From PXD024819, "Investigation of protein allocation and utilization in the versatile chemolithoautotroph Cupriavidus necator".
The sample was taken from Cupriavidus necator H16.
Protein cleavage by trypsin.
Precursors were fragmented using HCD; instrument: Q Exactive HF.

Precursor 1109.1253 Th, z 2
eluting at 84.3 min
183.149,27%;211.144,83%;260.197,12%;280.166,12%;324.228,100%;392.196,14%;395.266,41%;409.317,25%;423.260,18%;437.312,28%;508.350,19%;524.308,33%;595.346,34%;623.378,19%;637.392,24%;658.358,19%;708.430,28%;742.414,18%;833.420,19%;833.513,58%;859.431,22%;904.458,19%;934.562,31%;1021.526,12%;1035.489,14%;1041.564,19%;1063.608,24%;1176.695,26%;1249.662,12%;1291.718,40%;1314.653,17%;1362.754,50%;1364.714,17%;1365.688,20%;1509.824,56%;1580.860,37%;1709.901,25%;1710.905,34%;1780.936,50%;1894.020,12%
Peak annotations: y2 +LK = 260.197 | y3 +Y = 423.260 | y5 +SL = 623.378 | y7 +PL = 833.513 | y8 +T = 934.562 | y9 +E = 1063.608 | y10 +L = 1176.695 | y11 +D = 1291.718 | y12 +A = 1362.754 | y13 +F = 1509.824 | y14 +A = 1580.860 | y15 +E = 1709.901 | y16 +A = 1780.936 | y17 +I = 1894.020 | b2 +IP = 211.144 | b3 +L = 324.228 | b4 +I = 437.312 | b5 +A = 508.350 | b6 +E = 637.392 | b7 +A = 708.430 | b10 +FAD = 1041.564 | a2 = 183.149 | a4 = 409.317 | int. PLIA = 395.266 | int. PLIAE = 524.308 | int. PLIAEA = 595.346 | y15 isotope = 1710.905
Top candidate: IPLIAEAFADLETPLSLYLK
Estimated confidence: 99%
Modified residues: none | Elemental formula: C106H169N21O30 | Monoisotopic mass: 2216.2344 Da | Mass error: +0.7 ppm | Matched intensity: 82% | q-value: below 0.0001 | Source protein: Anthranilate synthase component 1 (trpE, Q0K6I3) | Species: Cupriavidus necator